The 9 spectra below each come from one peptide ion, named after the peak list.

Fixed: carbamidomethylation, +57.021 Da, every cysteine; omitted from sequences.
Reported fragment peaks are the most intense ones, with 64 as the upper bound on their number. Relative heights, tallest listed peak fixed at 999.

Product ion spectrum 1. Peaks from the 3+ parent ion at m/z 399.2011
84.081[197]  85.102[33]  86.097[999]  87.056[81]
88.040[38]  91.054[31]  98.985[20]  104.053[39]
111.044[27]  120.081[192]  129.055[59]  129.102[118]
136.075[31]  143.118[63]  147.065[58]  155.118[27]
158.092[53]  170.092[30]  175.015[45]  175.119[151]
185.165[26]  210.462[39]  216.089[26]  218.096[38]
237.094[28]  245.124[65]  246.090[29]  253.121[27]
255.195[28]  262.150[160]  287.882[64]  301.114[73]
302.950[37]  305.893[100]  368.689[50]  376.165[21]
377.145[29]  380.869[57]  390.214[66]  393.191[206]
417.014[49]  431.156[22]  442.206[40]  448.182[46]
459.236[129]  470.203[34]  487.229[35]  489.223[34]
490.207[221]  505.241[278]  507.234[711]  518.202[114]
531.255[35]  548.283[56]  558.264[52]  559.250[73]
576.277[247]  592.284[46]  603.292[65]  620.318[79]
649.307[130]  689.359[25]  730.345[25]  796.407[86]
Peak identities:
  86.10 L/I immonium
  507.23 y4+
  505.24 b4+
  576.28 b5+
  490.21 y4-NH3+
  393.19 y3+
  84.08 K-NH3 immonium
  120.08 F immonium
  262.15 y2+
  175.12 y1+
  87.06 N immonium
  620.32 y5+
  559.25 b5-NH3+
  301.11 internal-NDA
  390.21 b3+
  245.12 y2-NH3+
  603.29 y5-NH3+
  548.28 a5+
  158.09 y1-NH3+
  558.26 b5-H2O+
  448.18 internal-FNDA
  104.05 M immonium
  218.10 internal-NM-CO
  88.04 D immonium
  487.23 b4-H2O+
  489.22 y4-H2O+
  377.15 internal-FND
  246.09 internal-NM
  253.12 b4++
  689.36 b6+
  376.17 y3-NH3+
Hits: {"KFNDAINMSR": "99%"}
Formula: C50H82N16O16S; Cleavages seen: 7 of 9; Residues the ladder does not order: K1-N3

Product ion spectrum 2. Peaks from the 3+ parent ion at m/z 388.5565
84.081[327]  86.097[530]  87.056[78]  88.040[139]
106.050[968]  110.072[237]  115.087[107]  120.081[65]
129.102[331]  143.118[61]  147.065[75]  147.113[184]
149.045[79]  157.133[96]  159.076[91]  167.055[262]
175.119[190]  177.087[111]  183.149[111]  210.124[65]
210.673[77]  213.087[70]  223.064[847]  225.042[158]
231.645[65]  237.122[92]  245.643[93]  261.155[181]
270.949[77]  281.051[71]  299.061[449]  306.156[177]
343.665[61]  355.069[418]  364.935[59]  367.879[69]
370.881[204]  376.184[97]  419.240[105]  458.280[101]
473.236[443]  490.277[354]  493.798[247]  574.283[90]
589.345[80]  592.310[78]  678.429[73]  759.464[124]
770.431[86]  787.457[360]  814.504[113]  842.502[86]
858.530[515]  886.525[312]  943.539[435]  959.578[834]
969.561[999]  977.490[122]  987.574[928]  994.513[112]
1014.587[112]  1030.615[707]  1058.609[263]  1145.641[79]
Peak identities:
  969.56 b8-H2O+
  106.05 y1+
  987.57 b8+
  959.58 a8+
  1030.62 a9+
  86.10 L/I immonium
  858.53 a7+
  787.46 b6+
  886.53 b7+
  1058.61 b9+
  88.04 y1-H2O+
  759.46 a6+
  177.09 y2+
  159.08 y2-H2O+
  770.43 b6-NH3+
Hits: {"YRRPITVTAS": "90%"}
Formula: C51H86N16O15; Cleavages seen: 4 of 9; Residues the ladder does not order: Y1-T6

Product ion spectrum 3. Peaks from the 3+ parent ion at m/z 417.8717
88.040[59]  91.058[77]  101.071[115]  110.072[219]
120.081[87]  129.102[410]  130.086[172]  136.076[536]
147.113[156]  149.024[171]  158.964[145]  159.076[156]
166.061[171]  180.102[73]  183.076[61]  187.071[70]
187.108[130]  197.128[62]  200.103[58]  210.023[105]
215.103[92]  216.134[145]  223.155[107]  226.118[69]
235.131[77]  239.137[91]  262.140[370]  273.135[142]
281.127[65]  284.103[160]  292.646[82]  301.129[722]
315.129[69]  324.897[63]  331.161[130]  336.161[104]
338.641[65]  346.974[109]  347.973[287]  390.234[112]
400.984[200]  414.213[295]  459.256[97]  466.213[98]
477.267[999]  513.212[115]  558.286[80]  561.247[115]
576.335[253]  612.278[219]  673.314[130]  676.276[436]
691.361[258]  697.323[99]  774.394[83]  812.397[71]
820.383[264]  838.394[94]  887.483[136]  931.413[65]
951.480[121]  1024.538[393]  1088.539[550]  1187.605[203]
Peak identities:
  477.27 y4+
  301.13 b2+
  1088.54 y9+
  136.08 Y immonium
  676.28 b5+
  129.10 y1-H2O+
  1024.54 y9-CH4SO+
  262.14 y2+
  414.21 b3+
  820.38 y7-H2O+
  691.36 y6+
  576.34 y5+
  612.28 b5-CH4SO+
  110.07 H immonium
  130.09 y1-NH3+
  147.11 y1+
  216.13 internal-SK
  273.14 a2+
  887.48 y8-CH4SO+
  331.16 internal-SKD
  187.11 y3-NH3++
  951.48 y8+
  513.21 internal-HIM[Oxidation]D
  561.25 b4+
  390.23 y3+
  459.26 y4-H2O+
  838.39 y7+
  215.10 internal-DV
  239.14 y4++
  774.39 y7-CH4SO+
  281.13 b4++
  338.64 b5++
  88.04 D immonium
Hits: {"YHIM[Oxidation]DVSKDK": "99%"}
Formula: C54H86N14O18S; Cleavages seen: 9 of 9; Residues the ladder does not order: none

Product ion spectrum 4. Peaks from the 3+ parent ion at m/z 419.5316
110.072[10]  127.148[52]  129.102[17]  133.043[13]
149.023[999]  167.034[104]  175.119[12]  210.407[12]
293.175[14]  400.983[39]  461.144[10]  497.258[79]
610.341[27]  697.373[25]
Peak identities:
  497.26 y5+
  610.34 y6+
  697.37 y7+
  133.04 a1+
  175.12 y1+
  461.14 b4+
  110.07 H immonium
Hits: {"CDANVSIGGHAR": "90%"}
Formula: C49H81N19O18S; Cleavages seen: 5 of 11; Residues the ladder does not order: C1-N4, G8-A11

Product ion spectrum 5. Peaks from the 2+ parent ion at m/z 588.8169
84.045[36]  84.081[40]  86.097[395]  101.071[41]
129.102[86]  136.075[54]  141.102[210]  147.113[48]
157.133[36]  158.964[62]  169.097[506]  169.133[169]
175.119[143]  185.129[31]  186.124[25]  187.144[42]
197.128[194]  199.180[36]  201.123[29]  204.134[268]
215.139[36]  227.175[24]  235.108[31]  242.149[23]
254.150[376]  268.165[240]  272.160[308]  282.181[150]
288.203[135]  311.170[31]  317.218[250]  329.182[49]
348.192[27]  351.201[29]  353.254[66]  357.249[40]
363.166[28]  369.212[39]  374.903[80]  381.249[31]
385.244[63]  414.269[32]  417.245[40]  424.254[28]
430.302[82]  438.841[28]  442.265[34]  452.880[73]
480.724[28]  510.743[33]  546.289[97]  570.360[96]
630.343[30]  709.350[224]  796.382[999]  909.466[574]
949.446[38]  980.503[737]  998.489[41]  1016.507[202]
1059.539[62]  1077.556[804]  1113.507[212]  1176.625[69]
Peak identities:
  796.38 y6+
  1077.56 y9+
  980.50 y8+
  909.47 y7+
  169.10 internal-PA
  86.10 L/I immonium
  254.15 internal-AIS-H2O
  272.16 internal-AIS
  268.17 b3+
  709.35 y5+
  141.10 internal-PA-CO
  197.13 b2+
  169.13 a2+
  282.18 internal-PAI
  175.12 y1+
  288.20 y2+
  546.29 y4+
  1176.63 prec+
  353.25 a4+
  1059.54 y9-H2O+
  136.08 Y immonium
  417.25 y3+
  369.21 internal-PAIS
  157.13 internal-AI-CO
  84.05 E-H2O immonium
  185.13 internal-AI
  381.25 b4+
  201.12 internal-IS
Hits: {"VPAISYEELR": "99%"}
Formula: C53H85N13O17; Cleavages seen: 9 of 9; Residues the ladder does not order: none

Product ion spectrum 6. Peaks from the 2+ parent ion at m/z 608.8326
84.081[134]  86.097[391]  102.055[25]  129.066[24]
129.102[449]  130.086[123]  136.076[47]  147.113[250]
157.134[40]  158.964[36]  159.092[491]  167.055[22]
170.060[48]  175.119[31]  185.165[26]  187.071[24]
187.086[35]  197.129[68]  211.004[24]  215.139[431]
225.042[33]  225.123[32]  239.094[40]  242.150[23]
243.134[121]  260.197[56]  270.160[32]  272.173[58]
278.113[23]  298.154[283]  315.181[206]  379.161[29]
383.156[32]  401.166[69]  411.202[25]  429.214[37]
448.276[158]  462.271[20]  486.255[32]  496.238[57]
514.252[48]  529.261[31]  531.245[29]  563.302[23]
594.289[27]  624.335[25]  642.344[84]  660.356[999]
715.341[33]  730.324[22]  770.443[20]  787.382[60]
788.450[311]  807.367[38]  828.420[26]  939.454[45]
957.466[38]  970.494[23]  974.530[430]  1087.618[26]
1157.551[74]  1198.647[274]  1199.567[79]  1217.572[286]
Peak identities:
  660.36 y6+
  159.09 W immonium
  129.10 y1-H2O+
  215.14 a2+
  974.53 y8+
  86.10 L/I immonium
  788.45 y7+
  147.11 y1+
  315.18 internal-WK
  448.28 y4+
  84.08 K-NH3 immonium
  130.09 y1-NH3+
  243.13 b2+
  642.34 y6-H2O+
  401.17 internal-PDST
  260.20 y2+
  514.25 internal-PDSTI
  939.45 b8-H2O+
  957.47 b8+
  429.21 b3+
  225.12 b2-H2O+
  1087.62 y9+
  411.20 b3-H2O+
  102.06 a1+
  563.30 y5+
  770.44 y7-H2O+
Hits: {"EIWKPDSTIK": "99%"}
Formula: C56H89N13O17; Cleavages seen: 8 of 9; Residues the ladder does not order: S7-T8

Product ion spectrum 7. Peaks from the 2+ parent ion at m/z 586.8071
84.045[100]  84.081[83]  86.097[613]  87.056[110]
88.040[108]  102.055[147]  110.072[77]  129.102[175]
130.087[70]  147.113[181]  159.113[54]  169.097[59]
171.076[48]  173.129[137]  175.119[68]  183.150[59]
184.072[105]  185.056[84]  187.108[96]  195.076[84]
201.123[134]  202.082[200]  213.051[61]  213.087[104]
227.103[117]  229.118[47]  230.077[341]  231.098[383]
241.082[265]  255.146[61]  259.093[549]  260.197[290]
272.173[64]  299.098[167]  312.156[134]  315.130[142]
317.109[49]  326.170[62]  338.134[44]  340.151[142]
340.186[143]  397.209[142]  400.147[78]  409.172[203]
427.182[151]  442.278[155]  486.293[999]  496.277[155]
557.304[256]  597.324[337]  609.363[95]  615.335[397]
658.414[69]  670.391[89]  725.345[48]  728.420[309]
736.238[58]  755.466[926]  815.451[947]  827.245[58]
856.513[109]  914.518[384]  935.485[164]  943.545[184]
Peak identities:
  486.29 y4+
  815.45 y7+
  86.10 L/I immonium
  259.09 b2+
  615.34 y5+
  914.52 y8+
  231.10 a2+
  597.32 y5-H2O+
  728.42 y6+
  260.20 y2+
  241.08 b2-H2O+
  147.11 y1+
  129.10 y1-H2O+
  427.18 b4-H2O+
  102.06 a1+
  340.19 internal-IEP
  340.15 b3-H2O+
  173.13 internal-SI-CO
  201.12 internal-SI
  227.10 internal-EP
  84.05 E-H2O immonium
  187.11 internal-VS
  84.08 K-NH3 immonium
  130.09 y1-NH3+
  169.10 internal-VS-H2O
  159.11 internal-VS-CO
  229.12 internal-EV
Hits: {"EEVSIEPELK": "99%"}
Formula: C51H85N11O20; Cleavages seen: 7 of 9; Residues the ladder does not order: P7-E8

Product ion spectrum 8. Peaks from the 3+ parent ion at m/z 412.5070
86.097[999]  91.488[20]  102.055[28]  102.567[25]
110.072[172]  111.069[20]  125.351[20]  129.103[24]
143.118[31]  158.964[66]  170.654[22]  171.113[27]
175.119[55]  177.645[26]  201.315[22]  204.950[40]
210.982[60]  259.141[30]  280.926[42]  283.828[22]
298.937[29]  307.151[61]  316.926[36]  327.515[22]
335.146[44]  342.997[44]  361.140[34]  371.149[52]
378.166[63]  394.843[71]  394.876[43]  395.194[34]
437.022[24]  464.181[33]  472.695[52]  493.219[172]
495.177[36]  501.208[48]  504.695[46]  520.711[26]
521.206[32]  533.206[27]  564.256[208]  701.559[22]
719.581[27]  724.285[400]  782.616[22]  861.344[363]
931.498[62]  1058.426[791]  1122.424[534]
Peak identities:
  86.10 L/I immonium
  1058.43 y10-CH4SO+
  1122.42 y10+
  724.29 y6+
  861.34 y7+
  564.26 y5+
  110.07 H immonium
  493.22 y4+
  175.12 y1+
  472.70 y8-CH4SO++
  501.21 y9-CH4SO++
  504.70 y8++
  143.12 a2+
  259.14 y2-NH3+
  533.21 y9++
  171.11 b2+
Hits: {"IGGM[Oxidation]HCAGCTR": "99%"}
Formula: C46H78N18O16S3; Cleavages seen: 8 of 10; Residues the ladder does not order: G8-T10

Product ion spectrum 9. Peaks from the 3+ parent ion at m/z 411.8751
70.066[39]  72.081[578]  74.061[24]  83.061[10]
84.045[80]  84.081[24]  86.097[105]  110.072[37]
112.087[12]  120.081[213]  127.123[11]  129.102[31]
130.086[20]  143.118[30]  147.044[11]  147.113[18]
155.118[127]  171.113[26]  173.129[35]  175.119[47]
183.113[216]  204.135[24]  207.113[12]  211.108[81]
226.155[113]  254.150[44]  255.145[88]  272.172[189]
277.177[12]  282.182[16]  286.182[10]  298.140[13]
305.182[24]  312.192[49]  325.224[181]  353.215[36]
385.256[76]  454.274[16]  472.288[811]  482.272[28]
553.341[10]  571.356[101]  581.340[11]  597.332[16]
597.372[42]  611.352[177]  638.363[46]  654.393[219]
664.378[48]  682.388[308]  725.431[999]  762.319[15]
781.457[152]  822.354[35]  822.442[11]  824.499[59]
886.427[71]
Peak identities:
  120.08 F immonium
  86.10 L/I immonium
  84.05 E-H2O immonium
  886.43 y8+
  110.07 H immonium
  129.10 y1-H2O+
  74.06 y1++
  84.08 K-NH3 immonium
  204.14 y2+
  305.18 y3+
  130.09 y1-NH3+
  147.11 y1+
  207.11 a2+
Hits: {"FSIHESDITGK": "90%"}
Formula: C54H84N14O19; Cleavages seen: 4 of 10; Residues the ladder does not order: F1-I3, H4-I8

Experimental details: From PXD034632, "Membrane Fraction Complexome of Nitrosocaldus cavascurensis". The sample analysed here came from Candidatus Nitrosocaldus cavascurensis. Peptides were produced with trypsin as the protease. Source instrument: Q Exactive HF. Fragment m/z values are singly charged equivalents where a charge could be assigned, and as recorded otherwise.